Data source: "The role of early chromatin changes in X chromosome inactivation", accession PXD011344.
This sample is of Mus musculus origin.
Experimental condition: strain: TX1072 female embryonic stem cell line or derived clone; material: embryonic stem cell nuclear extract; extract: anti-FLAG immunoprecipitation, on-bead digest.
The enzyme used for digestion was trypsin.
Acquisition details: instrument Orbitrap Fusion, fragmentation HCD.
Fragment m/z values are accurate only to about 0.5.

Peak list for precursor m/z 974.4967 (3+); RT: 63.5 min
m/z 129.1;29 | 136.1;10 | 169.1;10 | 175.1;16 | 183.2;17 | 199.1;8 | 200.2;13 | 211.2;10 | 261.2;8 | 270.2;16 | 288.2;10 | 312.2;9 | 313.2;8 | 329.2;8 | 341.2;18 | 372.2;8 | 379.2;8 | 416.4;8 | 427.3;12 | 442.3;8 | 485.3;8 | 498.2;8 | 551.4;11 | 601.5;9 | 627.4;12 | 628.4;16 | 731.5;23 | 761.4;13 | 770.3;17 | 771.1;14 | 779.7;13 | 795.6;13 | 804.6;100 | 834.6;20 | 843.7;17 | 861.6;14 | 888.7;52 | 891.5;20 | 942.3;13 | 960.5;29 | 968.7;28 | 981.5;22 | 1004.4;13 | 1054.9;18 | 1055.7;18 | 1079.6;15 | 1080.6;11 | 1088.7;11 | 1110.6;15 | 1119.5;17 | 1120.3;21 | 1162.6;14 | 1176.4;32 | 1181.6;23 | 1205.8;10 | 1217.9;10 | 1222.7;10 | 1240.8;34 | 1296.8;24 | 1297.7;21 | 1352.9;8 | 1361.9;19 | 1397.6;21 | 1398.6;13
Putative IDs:
* AKELELETLQASYEDLKAQSQEEIR (confidence 99%)
Modified residues: none; Formula: C125H205N33O47; Precursor error: +0.6 ppm; Stretches of unproven order: A1-K2, L9-S12, Y13-D15, A18-Q19, S20-E23
Peak annotations: 136.1 (Y immonium) | 175.1 (y1) | 200.2 (b2) | 270.2 (y2-H2O) | 288.2 (y2) | 312.2 (b3-NH3) | 329.2 (b3) | 372.2 (y6-H2O²⁺) | 442.3 (b4) | 601.5 (y10²⁺) | 761.4 (y6) | 804.6 (y13²⁺) | 960.5 (y8) | 968.7 (parent-H2O³⁺) | 981.5 (b17²⁺) | 1004.4 (y17²⁺) | 1054.9 (y18²⁺) | 1088.7 (y9) | 1119.5 (y19²⁺) | 1176.4 (y20²⁺) | 1240.8 (y21²⁺) | 1352.9 (y23-H2O²⁺) | 1361.9 (y23²⁺)